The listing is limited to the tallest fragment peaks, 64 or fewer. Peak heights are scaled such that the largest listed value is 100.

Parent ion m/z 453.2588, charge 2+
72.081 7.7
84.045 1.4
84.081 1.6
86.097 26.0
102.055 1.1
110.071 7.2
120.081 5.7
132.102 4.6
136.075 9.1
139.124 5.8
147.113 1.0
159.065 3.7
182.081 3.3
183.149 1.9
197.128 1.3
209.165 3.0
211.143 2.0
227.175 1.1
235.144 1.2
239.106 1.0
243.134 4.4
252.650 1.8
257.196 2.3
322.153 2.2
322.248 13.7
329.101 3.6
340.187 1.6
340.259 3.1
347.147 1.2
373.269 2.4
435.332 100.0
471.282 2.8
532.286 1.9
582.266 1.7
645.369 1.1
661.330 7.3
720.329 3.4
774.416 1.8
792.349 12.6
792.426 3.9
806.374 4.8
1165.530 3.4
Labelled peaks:
84.045,imm. E-H2O
86.097,imm. L/I
102.055,imm. E
120.081,imm. F
132.102,y1
243.134,y2-H2O
532.286,b4
645.369,b5
774.416,b6
792.426,y6
Candidates, best first:
- LFRDLEI	low, 45%
- LPSHPLEL	very low, 20%
- LLFDREL	very low, 5%
- another sequence or form	very low, 30%
Neutral mass: 904.503 Da

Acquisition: organism=Homo sapiens. Sample conditions: extract: MHC class I immunoprecipitated peptides. The peptides under study were measured in the absence of a protease digestion step. Note that the instrument was orbitrap.